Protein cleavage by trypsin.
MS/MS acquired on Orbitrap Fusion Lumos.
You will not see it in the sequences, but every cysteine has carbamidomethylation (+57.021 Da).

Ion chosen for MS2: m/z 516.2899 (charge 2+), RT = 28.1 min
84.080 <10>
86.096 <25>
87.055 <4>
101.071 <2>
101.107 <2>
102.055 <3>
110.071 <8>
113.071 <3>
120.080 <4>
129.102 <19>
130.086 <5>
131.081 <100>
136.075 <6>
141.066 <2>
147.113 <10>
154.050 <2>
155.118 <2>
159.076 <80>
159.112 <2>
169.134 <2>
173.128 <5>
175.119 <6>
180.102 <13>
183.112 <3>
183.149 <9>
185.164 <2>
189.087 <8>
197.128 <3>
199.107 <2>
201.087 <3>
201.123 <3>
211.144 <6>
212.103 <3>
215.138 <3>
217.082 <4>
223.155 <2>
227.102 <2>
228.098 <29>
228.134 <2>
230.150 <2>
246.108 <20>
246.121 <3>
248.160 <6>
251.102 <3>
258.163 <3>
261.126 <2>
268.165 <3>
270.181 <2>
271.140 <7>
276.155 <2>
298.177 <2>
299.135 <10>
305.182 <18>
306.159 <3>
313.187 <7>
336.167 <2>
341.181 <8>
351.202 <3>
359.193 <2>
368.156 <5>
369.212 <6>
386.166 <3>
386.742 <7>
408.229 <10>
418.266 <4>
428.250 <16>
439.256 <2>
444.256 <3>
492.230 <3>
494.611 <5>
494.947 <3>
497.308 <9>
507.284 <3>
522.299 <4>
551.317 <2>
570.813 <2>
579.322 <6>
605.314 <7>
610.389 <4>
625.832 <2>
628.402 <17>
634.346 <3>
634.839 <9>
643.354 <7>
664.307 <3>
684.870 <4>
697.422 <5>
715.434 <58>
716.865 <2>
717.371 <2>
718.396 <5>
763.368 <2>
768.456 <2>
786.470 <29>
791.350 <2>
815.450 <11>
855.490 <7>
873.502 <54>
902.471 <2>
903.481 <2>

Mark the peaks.
131.081 a2 | 159.076 b2 | 715.434 y7 | 873.502 y9 | 786.470 y8 | 228.098 b3-H2O | 86.096 Imm-L/I | 246.108 b3 | 129.102 y1-H2O | 305.182 y3 | 628.402 y6 | 428.250 y9-H2O^2 | 299.135 b4-H2O | 147.113 y1 | 84.080 Imm-K-NH3 | 497.308 y5-H2O | 183.149 internal LP-CO | 855.490 y9-H2O | 248.160 y2 | 211.144 internal LP | 369.212 internal ASLP | 173.128 internal SL-CO | 130.086 y1-NH3 | 697.422 y7-H2O | 418.266 y4 | 610.389 y6-H2O | 201.123 internal SL | 268.165 internal PLG | 386.166 b5-H2O | 258.163 y5^2 | 507.284 parent-H2O^2 | 183.112 internal SL-H2O | 359.193 internal SASL | 141.066 b2-H2O | 101.107 Imm-K | 298.177 internal SLP | 230.150 y2-H2O | 768.456 y8-H2O

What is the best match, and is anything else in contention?
SASASLPLGTK, firm
Probable co-eluting peptide: SEPLLDETK, charge 2, m/z 516.27; its peaks: 217.082 b2 | 492.230 y4 | 605.314 y5 | 718.396 y6 | 815.450 y7